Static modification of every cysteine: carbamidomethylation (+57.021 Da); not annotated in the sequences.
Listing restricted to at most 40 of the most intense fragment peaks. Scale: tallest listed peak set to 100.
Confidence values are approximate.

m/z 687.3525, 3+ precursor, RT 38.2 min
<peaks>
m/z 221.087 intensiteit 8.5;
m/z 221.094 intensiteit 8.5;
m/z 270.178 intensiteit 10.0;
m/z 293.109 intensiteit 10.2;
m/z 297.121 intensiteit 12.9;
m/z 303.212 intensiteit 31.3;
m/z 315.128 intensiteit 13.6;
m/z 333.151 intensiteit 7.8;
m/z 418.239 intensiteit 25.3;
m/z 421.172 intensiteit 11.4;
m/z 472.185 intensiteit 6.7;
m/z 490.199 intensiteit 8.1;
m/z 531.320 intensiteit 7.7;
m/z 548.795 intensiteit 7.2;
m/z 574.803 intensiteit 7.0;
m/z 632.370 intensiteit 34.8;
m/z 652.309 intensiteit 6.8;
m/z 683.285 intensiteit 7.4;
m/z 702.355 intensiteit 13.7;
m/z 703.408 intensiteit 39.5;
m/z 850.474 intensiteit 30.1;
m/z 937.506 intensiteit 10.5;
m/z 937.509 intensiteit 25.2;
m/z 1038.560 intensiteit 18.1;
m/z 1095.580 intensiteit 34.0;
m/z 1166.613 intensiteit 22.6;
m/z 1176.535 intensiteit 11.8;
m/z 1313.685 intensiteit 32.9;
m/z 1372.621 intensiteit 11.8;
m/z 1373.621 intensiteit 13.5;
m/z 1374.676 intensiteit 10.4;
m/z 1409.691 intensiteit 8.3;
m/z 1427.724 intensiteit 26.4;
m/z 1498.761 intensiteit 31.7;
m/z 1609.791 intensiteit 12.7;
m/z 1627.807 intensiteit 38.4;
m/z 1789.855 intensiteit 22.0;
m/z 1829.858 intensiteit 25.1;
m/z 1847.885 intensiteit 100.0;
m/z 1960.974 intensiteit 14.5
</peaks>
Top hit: VLGYEANFAGTSFATLDKR
ID confidence: 99%
Also possible: -
Elemental formula: C93H142N24O29 | Mass error: -0.9 ppm | Intensity explained: 78% | Cleavages seen: 17 of 18 | Protein match: Zinc metalloprotease (CCNA_02914, A0A0H3CAA6) | Precursor neutral mass: 2059.036 Da | Residues the ladder does not order: K18-R19
Peak labels:
<peaks>
m/z 221.087 intensiteit 8.5 "unassigned";
m/z 221.094 intensiteit 8.5 "unassigned";
m/z 270.178 intensiteit 10.0 "b3";
m/z 293.109 intensiteit 10.2 "unassigned";
m/z 297.121 intensiteit 12.9 "internal EAN-H2O";
m/z 303.212 intensiteit 31.3 "y2";
m/z 315.128 intensiteit 13.6 "internal EAN";
m/z 333.151 intensiteit 7.8 "unassigned";
m/z 418.239 intensiteit 25.3 "y3";
m/z 421.172 intensiteit 11.4 "internal GYEA";
m/z 472.185 intensiteit 6.7 "unassigned";
m/z 490.199 intensiteit 8.1 "unassigned";
m/z 531.320 intensiteit 7.7 "y4";
m/z 548.795 intensiteit 7.2 "unassigned";
m/z 574.803 intensiteit 7.0 "y11-H2O^2+";
m/z 632.370 intensiteit 34.8 "y5";
m/z 652.309 intensiteit 6.8 "unassigned";
m/z 683.285 intensiteit 7.4 "unassigned";
m/z 702.355 intensiteit 13.7 "unassigned";
m/z 703.408 intensiteit 39.5 "y6";
m/z 850.474 intensiteit 30.1 "y7";
m/z 937.506 intensiteit 10.5 "unassigned";
m/z 937.509 intensiteit 25.2 "y8";
m/z 1038.560 intensiteit 18.1 "y9";
m/z 1095.580 intensiteit 34.0 "y10";
m/z 1166.613 intensiteit 22.6 "y11";
m/z 1176.535 intensiteit 11.8 "unassigned";
m/z 1313.685 intensiteit 32.9 "y12";
m/z 1372.621 intensiteit 11.8 "unassigned";
m/z 1373.621 intensiteit 13.5 "unassigned";
m/z 1374.676 intensiteit 10.4 "unassigned";
m/z 1409.691 intensiteit 8.3 "unassigned";
m/z 1427.724 intensiteit 26.4 "y13";
m/z 1498.761 intensiteit 31.7 "y14";
m/z 1609.791 intensiteit 12.7 "y15-H2O";
m/z 1627.807 intensiteit 38.4 "y15";
m/z 1789.855 intensiteit 22.0 "unassigned";
m/z 1829.858 intensiteit 25.1 "y17-H2O";
m/z 1847.885 intensiteit 100.0 "y17";
m/z 1960.974 intensiteit 14.5 "y18"
</peaks>

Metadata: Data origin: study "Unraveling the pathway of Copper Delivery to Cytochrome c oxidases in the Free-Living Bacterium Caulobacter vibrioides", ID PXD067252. Organism of origin: Caulobacter vibrioides NA1000. Experimental condition: strain: NA1000; material: whole cells. enzyme=trypsin. Instrument: timsTOF Pro.